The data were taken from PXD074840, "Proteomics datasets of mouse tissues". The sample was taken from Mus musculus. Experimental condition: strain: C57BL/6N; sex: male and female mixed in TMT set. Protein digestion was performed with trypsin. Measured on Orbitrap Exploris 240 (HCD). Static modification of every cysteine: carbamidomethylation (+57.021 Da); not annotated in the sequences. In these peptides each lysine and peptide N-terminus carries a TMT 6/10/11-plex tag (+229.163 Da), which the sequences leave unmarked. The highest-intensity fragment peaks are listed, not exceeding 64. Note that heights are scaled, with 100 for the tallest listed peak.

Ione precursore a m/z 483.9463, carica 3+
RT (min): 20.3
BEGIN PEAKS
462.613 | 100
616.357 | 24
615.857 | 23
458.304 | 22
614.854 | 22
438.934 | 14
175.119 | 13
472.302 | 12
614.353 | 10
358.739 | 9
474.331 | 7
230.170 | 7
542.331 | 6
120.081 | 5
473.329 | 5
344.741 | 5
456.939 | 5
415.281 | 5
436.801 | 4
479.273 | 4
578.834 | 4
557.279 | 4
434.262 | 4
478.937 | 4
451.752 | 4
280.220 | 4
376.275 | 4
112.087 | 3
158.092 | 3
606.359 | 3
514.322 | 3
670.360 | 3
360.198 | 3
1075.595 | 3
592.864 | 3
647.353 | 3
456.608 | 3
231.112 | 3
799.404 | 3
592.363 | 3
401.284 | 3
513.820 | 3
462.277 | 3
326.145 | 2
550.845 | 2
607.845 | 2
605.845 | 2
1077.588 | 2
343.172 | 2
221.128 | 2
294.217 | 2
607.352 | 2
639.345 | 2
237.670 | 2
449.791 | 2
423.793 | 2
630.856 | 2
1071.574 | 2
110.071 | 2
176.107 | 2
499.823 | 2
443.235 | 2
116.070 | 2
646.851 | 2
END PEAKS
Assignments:
112.09 → imm R-NH3
158.09 → y1-NH3
175.12 → y1
230.17 → whole tag
294.22 → b1++
343.17 → y3-NH3
358.74 → b2++
360.20 → y3
415.28 → b3++
443.24 → y4-CH4SO
462.61 → p-CH4SO+++
472.30 → b4++
557.28 → y5-CH4SO
670.36 → y6-CH4SO
799.40 → y7-CH4SO
Peptide: KELNM[+15.9949]GQR [90%]
Calculated mass: 1448.8175 Da
Matched intensity: 41%
Bonds covered: 6 of 7
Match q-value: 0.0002
Protein: Medium-chain specific acyl-CoA dehydrogenase, mitochondrial (Acadm, P45952)
Residues: 236-243
Taxon: Mus musculus
Measured neutral mass: 1448.817 Da